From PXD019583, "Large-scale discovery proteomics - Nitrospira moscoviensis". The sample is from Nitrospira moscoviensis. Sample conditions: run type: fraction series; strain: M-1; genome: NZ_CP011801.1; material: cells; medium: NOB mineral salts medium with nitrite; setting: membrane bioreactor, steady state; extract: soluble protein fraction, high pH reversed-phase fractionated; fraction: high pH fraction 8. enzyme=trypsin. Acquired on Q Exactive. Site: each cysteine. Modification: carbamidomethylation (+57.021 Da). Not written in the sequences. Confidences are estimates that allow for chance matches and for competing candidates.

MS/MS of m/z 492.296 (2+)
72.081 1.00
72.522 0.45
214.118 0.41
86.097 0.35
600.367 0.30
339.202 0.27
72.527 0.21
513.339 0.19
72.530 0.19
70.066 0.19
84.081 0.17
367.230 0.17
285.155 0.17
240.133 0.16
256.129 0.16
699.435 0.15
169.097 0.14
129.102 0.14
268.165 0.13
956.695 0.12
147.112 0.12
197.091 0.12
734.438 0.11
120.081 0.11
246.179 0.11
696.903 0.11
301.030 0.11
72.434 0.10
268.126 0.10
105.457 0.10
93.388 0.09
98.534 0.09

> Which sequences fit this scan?
VNAVSPAVVK (99%)

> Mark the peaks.
70.066	immonium P
72.081	immonium V
84.081	immonium K-NH3
129.102	y1-H2O
147.112	y1
169.097	int(PA)
197.091	b2-NH3
214.118	b2
246.179	y2
256.129	int(SPA)
268.126	b3-NH3
268.165	int(PAV)
285.155	b3
513.339	y5
600.367	y6
699.435	y7